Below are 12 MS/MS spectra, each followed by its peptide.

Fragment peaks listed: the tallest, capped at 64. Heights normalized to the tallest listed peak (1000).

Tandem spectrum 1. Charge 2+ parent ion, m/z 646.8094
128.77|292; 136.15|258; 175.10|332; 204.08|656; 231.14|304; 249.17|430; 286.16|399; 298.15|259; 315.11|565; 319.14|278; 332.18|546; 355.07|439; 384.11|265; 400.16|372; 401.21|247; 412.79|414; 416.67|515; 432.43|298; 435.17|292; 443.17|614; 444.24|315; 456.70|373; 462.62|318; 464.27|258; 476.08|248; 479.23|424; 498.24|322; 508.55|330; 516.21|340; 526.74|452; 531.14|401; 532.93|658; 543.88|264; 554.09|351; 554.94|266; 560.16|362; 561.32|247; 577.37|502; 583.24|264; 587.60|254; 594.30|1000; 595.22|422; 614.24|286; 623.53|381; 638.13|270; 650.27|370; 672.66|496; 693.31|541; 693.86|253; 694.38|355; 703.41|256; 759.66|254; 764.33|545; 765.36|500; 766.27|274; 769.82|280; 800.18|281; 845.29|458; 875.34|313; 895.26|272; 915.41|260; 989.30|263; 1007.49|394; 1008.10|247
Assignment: VGEDQAVDFQGK
Estimated probability: 99%
Fragment ions:
  204.08 y2 +GK
  332.18 y3 +Q
  479.23 y4 +F
  594.30 y5 +D
  693.31 y6 +V
  764.33 y7 +A
  1007.49 y9 +DQ
  286.16 b3 +VGE
  384.11 b4-NH3
  583.24 b6-NH3
  595.22 y5 13C

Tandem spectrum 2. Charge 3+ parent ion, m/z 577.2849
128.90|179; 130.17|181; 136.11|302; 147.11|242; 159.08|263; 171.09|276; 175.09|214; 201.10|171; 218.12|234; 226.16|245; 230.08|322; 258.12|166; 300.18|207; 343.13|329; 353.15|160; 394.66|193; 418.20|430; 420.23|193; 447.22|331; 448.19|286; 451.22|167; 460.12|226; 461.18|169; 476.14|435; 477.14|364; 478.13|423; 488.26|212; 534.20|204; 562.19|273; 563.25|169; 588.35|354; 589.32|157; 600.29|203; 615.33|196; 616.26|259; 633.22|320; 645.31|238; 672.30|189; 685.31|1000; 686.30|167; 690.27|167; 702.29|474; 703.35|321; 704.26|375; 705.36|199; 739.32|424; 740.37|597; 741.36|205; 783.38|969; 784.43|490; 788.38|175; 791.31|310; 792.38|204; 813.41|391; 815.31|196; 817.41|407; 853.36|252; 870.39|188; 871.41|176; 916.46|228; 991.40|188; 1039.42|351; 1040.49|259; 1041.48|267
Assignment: FNTLEGDNHIEAELK
Estimated probability: 98%
Fragment ions:
  147.11 y1 +K
  460.12 y4 +AEL
  702.29 y6 +IE
  420.23 y7++ +H
  476.14 b4
  130.17 y1-NH3
  645.31 b6-NH3

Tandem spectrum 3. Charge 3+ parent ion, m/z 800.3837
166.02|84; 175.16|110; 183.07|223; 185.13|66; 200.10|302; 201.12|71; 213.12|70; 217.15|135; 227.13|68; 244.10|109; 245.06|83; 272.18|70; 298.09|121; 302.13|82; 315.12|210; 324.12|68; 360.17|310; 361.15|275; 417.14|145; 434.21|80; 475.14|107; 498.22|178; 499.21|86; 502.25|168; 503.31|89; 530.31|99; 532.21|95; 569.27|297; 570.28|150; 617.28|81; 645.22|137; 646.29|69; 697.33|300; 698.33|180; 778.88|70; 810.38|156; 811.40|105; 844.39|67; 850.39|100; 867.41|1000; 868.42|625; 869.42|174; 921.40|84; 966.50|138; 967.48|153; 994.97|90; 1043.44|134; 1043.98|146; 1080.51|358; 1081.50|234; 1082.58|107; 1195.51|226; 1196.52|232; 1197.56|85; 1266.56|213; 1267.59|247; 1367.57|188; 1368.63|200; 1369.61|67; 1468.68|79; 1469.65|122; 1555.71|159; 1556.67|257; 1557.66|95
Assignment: AQDPFDGLSTTADNVGLQAHWR
Estimated probability: 99%
Fragment ions:
  175.16 y1 +R
  361.15 y2 +W
  498.22 y3 +H
  569.27 y4 +A
  697.33 y5 +Q
  810.38 y6 +L
  867.41 y7 +G
  434.21 y7++
  966.50 y8 +V
  1080.51 y9 +N
  1195.51 y10 +D
  1266.56 y11 +A
  1367.57 y12 +T
  1468.68 y13 +T
  1555.71 y14 +S
  778.88 y14++
  921.40 y17++ +DGL
  994.97 y18++ +F
  1043.44 y19++ +P
  200.10 b2 +AQ
  315.12 b3 +D
  844.39 b8
  850.39 y7-NH3
  183.07 b2-NH3
  298.09 b3-NH3
  570.28 y4 13C
  811.40 y6 13C
  868.42 y7 13C
  1081.50 y9 13C
  1368.63 y12 13C

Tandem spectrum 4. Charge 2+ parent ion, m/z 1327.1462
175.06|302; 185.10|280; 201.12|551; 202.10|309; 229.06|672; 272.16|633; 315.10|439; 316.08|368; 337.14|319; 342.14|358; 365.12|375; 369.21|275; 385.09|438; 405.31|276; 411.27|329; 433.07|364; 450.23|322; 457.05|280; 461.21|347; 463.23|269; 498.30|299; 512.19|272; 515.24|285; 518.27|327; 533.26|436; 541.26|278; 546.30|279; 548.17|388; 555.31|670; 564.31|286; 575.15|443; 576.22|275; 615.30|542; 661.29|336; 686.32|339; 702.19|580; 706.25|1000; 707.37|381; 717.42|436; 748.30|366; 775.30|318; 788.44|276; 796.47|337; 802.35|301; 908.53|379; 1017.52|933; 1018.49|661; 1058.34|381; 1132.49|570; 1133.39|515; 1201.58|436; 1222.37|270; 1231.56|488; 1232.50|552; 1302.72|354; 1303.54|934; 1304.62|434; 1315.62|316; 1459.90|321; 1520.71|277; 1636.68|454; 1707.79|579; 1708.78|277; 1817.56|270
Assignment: DILSNYLQADSMAVDTETMGLLPR
Estimated probability: 99%
Fragment ions:
  175.06 y1 +R
  272.16 y2 +P
  385.09 y3 +L
  498.30 y4 +L
  555.31 y5 +G
  686.32 y6 +M
  1017.52 y9 +TET
  1132.49 y10 +D
  1231.56 y11 +V
  1302.72 y12 +A
  717.42 y13++ +M
  1520.71 y14 +S
  229.06 b2 +DI
  342.14 b3 +L
  706.25 b6 +SNY
  1636.68 b15
  802.35 b7-NH3
  201.12 a2
  515.24 a5
  707.37 b6 13C

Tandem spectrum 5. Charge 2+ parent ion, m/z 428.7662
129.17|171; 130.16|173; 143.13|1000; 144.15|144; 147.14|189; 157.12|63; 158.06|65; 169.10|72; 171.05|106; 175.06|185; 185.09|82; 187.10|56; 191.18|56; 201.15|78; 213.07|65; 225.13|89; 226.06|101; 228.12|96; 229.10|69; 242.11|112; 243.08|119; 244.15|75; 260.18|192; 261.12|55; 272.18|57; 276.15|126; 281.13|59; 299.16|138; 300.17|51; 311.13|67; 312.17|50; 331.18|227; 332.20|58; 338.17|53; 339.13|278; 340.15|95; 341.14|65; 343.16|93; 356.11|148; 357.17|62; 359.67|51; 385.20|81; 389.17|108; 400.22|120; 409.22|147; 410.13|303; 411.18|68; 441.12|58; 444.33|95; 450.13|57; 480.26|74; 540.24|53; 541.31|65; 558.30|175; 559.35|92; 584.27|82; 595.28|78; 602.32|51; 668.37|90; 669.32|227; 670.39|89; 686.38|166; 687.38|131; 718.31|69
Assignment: GIQNLALK
Estimated probability: 99%
Fragment ions:
  147.14 y1 +K
  260.18 y2 +L
  331.18 y3 +A
  444.33 y4 +L
  558.30 y5 +N
  686.38 y6 +Q
  400.22 y7++ +I
  171.05 b2 +GI
  299.16 b3 +Q
  242.11 y2-H2O
  243.08 y2-NH3
  541.31 y5-NH3
  669.32 y6-NH3
  281.13 b3-H2O
  143.13 a2
  385.20 a4
  670.39 y6-NH3 13C

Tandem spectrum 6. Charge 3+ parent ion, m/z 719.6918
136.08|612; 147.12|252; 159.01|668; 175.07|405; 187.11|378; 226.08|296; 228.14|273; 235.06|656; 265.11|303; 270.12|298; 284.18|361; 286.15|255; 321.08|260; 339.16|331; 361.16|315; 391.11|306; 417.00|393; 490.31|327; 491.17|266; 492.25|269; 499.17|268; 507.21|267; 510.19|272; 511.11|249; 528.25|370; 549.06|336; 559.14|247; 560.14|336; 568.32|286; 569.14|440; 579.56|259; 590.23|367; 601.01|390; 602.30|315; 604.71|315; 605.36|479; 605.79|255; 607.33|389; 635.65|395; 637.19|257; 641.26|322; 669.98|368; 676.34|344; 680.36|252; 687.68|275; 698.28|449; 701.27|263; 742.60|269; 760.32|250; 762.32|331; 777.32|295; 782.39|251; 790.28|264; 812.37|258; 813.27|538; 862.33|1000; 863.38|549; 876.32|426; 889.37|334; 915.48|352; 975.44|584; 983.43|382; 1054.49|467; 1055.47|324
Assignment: NQGHVAIGM[+15.9949]GSNLGESLDTLK
Estimated probability: 90%
Fragment ions:
  147.12 y1 +K
  361.16 y3 +TL
  676.34 y6 +SLD
  862.33 y8 +GE
  975.44 y9 +L
  607.33 b6
  777.32 b8 +IG
  226.08 b2-NH3
  760.32 b8-NH3
  863.38 y8 13C

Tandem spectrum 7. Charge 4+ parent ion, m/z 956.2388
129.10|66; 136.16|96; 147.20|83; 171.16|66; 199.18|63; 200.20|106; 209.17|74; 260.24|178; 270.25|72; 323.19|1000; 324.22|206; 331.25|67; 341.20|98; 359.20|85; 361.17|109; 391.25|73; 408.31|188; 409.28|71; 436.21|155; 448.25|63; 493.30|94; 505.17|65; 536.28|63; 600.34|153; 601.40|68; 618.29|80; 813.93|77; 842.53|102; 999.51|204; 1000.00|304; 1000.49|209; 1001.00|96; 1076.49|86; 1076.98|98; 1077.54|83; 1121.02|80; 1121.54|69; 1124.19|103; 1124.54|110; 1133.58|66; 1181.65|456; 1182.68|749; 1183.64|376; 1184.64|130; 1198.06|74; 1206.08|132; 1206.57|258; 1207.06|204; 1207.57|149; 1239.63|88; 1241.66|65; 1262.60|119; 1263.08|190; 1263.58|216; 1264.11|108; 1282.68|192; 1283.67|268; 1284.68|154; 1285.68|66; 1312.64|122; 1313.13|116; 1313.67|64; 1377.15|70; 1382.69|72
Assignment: EPNLGSC[+57.0215]EALQVIGNNKPFENRPPYYALNYIIK
Estimated probability: 90%
Fragment ions:
  147.20 y1 +K
  260.24 y2 +I
  536.28 y4 +YI
  1000.00 y16++
  1121.02 y18++ +NK
  1206.57 y20++ +GN
  1263.08 y21++ +I
  1312.64 y22++ +V
  341.20 b3 +EPN
  171.16 b3++
  600.34 b11++
  129.10 y1-H2O
  1239.63 y10-H2O
  209.17 b2-H2O
  323.19 b3-H2O
  436.21 b4-H2O
  493.30 b5-H2O
  1181.65 b11-H2O
  199.18 a2
  136.16 imm. Y

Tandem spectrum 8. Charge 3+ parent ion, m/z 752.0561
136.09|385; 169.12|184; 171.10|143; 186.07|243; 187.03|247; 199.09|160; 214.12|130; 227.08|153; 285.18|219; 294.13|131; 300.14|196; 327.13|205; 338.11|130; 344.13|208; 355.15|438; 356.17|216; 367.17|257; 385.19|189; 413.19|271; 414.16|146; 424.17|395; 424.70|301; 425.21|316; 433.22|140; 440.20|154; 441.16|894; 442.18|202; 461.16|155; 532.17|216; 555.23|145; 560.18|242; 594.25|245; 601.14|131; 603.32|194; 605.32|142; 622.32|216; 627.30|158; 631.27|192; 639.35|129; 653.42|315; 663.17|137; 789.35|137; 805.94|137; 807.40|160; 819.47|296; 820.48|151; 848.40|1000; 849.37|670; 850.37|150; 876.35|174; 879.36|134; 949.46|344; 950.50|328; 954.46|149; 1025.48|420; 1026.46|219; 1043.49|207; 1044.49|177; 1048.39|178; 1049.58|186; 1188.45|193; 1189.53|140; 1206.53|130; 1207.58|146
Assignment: EGLIFQHFAYVTPEQLSFK
Estimated probability: 99%
Fragment ions:
  294.13 y2 +FK
  622.32 y5 +QLS
  848.40 y7 +PE
  424.70 y7++
  949.46 y8 +T
  1048.39 y9 +V
  187.03 b2 +EG
  300.14 b3 +L
  413.19 b4 +I
  560.18 b5 +F
  1043.49 b9
  1206.53 b10 +Y
  653.42 b11++ +V
  605.32 y5-NH3
  807.40 b7-H2O
  954.46 b8-H2O
  385.19 a4
  1025.48 b9-H2O or y17-H2O++
  136.09 imm. Y
  849.37 y7 13C

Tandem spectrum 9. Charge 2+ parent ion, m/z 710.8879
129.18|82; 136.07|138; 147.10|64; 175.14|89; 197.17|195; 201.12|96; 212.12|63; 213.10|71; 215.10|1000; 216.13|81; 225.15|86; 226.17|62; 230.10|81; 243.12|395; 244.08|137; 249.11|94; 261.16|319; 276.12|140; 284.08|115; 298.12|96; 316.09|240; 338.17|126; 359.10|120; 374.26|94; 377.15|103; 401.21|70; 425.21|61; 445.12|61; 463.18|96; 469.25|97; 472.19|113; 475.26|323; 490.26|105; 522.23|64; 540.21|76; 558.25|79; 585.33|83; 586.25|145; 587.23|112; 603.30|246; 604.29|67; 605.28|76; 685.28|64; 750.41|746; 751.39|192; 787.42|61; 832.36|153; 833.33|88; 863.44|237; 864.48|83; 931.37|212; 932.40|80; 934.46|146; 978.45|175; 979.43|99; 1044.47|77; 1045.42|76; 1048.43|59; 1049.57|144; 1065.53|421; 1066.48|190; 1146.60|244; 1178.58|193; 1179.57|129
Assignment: EILSDIFQTLNK
Estimated probability: 99%
Fragment ions:
  147.10 y1 +K
  261.16 y2 +N
  374.26 y3 +L
  475.26 y4 +T
  603.30 y5 +Q
  750.41 y6 +F
  863.44 y7 +I
  978.45 y8 +D
  1065.53 y9 +S
  1178.58 y10 +L
  243.12 b2 +EI
  558.25 b5 +LSD
  129.18 y1-H2O
  585.33 y5-H2O
  586.25 y5-NH3
  1048.43 y9-NH3
  225.15 b2-H2O
  338.17 b3-H2O
  425.21 b4-H2O
  540.21 b5-H2O
  215.10 a2
  604.29 y5 13C
  751.39 y6 13C
  864.48 y7 13C
  979.43 y8 13C
  1066.48 y9 13C
  1179.57 y10 13C

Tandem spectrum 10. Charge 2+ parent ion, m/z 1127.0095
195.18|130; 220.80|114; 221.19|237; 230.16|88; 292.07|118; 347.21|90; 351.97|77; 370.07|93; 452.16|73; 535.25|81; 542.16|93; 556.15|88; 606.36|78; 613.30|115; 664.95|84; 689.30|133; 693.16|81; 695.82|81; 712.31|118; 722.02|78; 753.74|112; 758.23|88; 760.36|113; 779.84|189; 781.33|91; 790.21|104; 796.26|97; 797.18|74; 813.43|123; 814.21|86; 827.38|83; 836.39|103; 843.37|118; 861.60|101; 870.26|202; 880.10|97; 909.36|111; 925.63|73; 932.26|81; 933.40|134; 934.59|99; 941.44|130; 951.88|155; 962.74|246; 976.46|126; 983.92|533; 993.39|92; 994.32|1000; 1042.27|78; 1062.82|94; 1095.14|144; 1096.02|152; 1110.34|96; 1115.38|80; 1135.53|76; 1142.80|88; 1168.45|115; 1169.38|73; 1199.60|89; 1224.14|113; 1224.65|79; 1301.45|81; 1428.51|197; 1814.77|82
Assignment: YGAFGDTIQDEDQTVFQYR
Estimated probability: 90%
Fragment ions:
  613.30 y4
  813.43 y6 +TV
  941.44 y7 +Q
  1428.51 y11
  1814.77 y15
  221.19 b2 +YG
  292.07 b3 +A
  1168.45 y9-NH3
  712.31 y5 or b7
  1169.38 y9-NH3 13C

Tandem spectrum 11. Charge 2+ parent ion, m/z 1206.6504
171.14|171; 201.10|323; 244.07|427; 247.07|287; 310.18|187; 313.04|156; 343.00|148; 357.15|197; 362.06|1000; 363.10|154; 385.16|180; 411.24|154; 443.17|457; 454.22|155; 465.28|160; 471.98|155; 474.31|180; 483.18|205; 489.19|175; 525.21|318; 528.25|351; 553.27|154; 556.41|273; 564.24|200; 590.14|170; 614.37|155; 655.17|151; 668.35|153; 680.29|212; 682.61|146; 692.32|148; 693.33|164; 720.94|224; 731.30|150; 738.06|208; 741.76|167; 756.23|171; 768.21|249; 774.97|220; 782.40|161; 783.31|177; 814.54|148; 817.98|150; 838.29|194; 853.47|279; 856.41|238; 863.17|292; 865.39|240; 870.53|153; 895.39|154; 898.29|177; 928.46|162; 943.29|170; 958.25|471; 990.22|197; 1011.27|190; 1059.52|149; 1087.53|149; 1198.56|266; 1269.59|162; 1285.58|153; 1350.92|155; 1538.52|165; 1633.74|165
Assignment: VFDIPTEDLNLDLGEIGTLLPK
Estimated probability: 90%
Fragment ions:
  244.07 y2 +PK
  357.15 y3 +L
  870.53 y8
  247.07 b2 +VF
  362.06 b3 +D
  553.27 y5-H2O
  853.47 y8-NH3
  655.17 b6-H2O
  363.10 b3 13C

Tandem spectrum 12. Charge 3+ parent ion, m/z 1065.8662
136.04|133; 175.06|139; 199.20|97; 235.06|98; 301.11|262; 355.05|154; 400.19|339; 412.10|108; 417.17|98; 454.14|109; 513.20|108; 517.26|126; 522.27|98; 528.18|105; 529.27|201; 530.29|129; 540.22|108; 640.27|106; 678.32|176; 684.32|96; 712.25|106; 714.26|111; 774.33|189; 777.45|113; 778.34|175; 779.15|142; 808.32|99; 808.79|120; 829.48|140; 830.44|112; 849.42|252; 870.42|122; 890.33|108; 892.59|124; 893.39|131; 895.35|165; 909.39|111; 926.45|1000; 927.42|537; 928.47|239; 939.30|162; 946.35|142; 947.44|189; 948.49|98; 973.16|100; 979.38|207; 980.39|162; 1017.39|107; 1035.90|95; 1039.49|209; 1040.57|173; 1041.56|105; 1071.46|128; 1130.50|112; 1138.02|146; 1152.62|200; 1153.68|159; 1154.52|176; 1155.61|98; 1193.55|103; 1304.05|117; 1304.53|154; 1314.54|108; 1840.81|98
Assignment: NWVYQQYDYQVQNNTVIIPGGADAAVIR
Estimated probability: 90%
Fragment ions:
  175.06 y1 +R
  529.27 y5
  829.48 y9
  926.45 y10 +P
  1039.49 y11 +I
  1152.62 y12 +I
  301.11 b2 +NW
  400.19 b3 +V
  973.16 b15++
  909.39 y10-NH3
  136.04 imm. Y
  927.42 y10 13C
  1040.57 y11 13C
  1153.68 y12 13C

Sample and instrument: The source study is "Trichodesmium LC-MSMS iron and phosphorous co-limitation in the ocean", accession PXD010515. Species sampled: Trichodesmium erythraeum IMS101. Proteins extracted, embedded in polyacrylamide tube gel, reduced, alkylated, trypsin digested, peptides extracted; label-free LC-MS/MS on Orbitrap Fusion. Experimental condition: strain: IMS101. Proteins were digested with trypsin. These spectra were measured on Orbitrap Fusion. Fragment m/z values are accurate only to about 0.5.